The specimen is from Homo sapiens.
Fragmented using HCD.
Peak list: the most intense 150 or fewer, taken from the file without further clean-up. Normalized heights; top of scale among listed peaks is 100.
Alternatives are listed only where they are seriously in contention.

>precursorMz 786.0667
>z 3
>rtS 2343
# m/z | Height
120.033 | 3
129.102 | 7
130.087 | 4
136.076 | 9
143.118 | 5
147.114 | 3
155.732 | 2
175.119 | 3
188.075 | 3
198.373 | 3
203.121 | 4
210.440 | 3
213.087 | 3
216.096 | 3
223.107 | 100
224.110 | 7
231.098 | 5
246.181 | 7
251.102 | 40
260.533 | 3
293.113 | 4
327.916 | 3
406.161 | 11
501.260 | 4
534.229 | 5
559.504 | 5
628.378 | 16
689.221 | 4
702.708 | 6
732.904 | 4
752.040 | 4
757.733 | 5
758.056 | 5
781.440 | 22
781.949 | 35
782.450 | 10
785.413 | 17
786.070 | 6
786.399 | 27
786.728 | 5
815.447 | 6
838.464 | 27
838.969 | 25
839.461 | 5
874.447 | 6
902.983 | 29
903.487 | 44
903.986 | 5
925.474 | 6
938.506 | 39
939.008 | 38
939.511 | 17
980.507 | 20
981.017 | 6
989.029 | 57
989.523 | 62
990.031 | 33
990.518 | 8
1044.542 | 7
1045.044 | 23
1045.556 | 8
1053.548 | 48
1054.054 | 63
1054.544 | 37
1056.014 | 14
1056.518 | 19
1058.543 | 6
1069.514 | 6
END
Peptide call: SYETAENPRPVGQLADRPEVK (prob. 99%)
Modified residues: none; Elemental formula: C101H162N30O35; Bond coverage: 9 of 20; From protein: Reticulon-1 (RTN1, Q16799); Measured neutral mass: 2355.178 Da; Residues the ladder does not order: S1-Y2, P8-D16, R17-E19
Ion assignments: 129.102 y1-H2O, 130.087 y1-NH3, 136.076 Imm-Y, 147.114 y1, 213.087 int(ET-H2O), 223.107 a2, 224.110 a2 isotope, 231.098 int(ET), 246.181 y2, 251.102 b2, 293.113 int(YE), 628.378 y5, 781.440 y14++, 781.949 y14++ isotope, 782.450 y14++ 2nd isotope, 786.070 parent+++, 838.464 y15++, 838.969 y15++ isotope, 902.983 y16++, 903.487 y16++ isotope, 903.986 y16++ 2nd isotope, 938.506 y17++, 939.008 y17++ isotope, 939.511 y17++ 2nd isotope, 980.507 y18-NH3++, 981.017 y18-NH3++ isotope, 989.029 y18++, 989.523 y18++ isotope, 990.031 y18++ 2nd isotope, 1044.542 y19-H2O++, 1045.044 y19-NH3++, 1053.548 y19++, 1054.054 y19++ isotope, 1056.014 b19++, 1056.518 b19++ isotope